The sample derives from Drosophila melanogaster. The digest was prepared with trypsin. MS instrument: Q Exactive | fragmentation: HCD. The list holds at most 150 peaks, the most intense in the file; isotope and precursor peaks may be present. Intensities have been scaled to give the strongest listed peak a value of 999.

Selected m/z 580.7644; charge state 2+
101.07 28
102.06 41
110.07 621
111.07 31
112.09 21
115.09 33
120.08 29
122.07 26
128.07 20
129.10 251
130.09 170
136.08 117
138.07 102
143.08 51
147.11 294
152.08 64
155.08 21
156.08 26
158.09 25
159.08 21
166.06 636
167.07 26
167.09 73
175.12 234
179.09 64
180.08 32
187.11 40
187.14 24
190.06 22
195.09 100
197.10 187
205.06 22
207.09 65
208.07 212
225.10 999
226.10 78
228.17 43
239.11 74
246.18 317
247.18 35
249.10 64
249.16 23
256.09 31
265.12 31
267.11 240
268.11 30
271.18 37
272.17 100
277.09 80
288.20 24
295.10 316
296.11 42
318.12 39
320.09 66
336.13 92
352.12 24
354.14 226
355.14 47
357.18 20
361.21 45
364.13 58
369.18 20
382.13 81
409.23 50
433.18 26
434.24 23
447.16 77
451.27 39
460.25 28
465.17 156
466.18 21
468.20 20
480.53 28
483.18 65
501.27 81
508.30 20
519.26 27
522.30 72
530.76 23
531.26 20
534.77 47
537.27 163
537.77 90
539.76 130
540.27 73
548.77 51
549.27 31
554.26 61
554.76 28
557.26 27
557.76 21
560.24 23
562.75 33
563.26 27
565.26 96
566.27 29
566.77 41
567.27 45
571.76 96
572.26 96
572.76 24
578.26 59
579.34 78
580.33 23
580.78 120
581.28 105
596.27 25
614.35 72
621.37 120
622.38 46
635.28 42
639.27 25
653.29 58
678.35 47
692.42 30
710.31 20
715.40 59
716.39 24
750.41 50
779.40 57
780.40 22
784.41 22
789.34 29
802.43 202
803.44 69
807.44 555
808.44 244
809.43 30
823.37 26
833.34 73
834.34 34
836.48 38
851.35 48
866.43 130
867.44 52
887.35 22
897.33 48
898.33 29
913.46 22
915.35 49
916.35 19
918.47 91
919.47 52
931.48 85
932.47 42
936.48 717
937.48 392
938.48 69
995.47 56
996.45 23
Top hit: (fo)-HESTLGM(ox)DVK
Est. probability: 90%
Modified residues: formylation on the N-terminus and oxidation on M7
Precursor mass error: -3.2 ppm
Matched intensity: 43%
Backbone bonds with an ion: 9 of 9
What each peak is: 147.11 = y1, 246.18 = y2, 361.21 = y3, 565.26 = y5, 678.35 = y6, 779.40 = y7, 866.43 = y8, 995.47 = y9, 166.06 = b1, 295.10 = b2, 382.13 = b3, 483.18 = b4, 596.27 = b5, 653.29 = b6, 915.35 = b8, 129.10 = y1-H2O, 130.09 = y1-NH3, 228.17 = y2-H2O, 501.27 = y5-CH4SO, 614.35 = y6-CH4SO, 715.40 = y7-CH4SO, 802.43 = y8-CH4SO, 931.48 = y9-CH4SO, 277.09 = b2-H2O, 364.13 = b3-H2O, 465.17 = b4-H2O, 578.26 = b5-H2O, 635.28 = b6-H2O, 851.35 = b8-CH4SO, 897.33 = b8-H2O, 138.07 = a1, 267.11 = a2, 354.14 = a3, 548.77 = p-CH4SO^2, 571.76 = p-H2O^2, 320.09 = internal-GM(ox)D, 433.18 = internal-LGM(ox)D, 102.06 = imm. E, 110.07 = imm. H, 111.07 = imm. H iso1, 167.07 = b1 iso1, 247.18 = y2 iso1, 268.11 = a2 iso1, 296.11 = b2 iso1, 355.14 = a3 iso1, 466.18 = b4-H2O iso1, 549.27 = p-CH4SO^2 iso1, 566.27 = y5 iso1, 572.26 = p-H2O^2 iso1, 572.76 = p-H2O^2 iso2, 780.40 = y7 iso1, 803.44 = y8-CH4SO iso1, 898.33 = b8-H2O iso1, 916.35 = b8 iso1, 932.47 = y9-CH4SO iso1